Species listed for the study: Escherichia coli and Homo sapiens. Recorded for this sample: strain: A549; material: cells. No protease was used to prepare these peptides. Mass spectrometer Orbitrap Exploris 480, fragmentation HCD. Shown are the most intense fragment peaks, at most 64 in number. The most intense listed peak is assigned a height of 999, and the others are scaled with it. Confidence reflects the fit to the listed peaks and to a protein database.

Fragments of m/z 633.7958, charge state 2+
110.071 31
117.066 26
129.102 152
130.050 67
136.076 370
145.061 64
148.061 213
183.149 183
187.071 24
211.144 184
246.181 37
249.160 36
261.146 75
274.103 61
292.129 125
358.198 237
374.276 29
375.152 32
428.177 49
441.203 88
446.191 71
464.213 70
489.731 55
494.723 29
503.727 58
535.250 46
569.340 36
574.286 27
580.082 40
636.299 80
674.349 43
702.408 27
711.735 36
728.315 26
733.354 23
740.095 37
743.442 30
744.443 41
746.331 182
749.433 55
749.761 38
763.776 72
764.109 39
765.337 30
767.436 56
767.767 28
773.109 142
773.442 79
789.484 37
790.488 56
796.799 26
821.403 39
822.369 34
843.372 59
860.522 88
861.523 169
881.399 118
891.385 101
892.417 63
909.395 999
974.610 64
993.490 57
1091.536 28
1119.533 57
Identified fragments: 117.07 (a2); 130.05 (y1-H2O); 136.08 (imm(Y)); 145.06 (b2); 148.06 (y1); 183.15 (internal-PL-CO); 187.07 (internal-GE); 211.14 (internal-PL); 261.15 (y2); 274.10 (b3); 358.20 (y3); 375.15 (b4); 428.18 (b5-H2O); 446.19 (b5); 464.21 (internal-KGDY); 494.72 (b10-H2O^2+); 503.73 (b10^2+); 574.29 (b6); 728.32 (b8-H2O); 746.33 (b8); 821.40 (y7); 881.40 (a9); 891.39 (b9-H2O); 909.40 (b9); 993.49 (y9); 1091.54 (a11); 1119.53 (b11)
Matches: {"SGETAKGDYPLE": 0.99}
Modified residues: none
Molecular formula: C54H83N13O22
Error: -0.4 ppm
Matched intensity: 62%
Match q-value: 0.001
Neutral mass: 1265.577 Da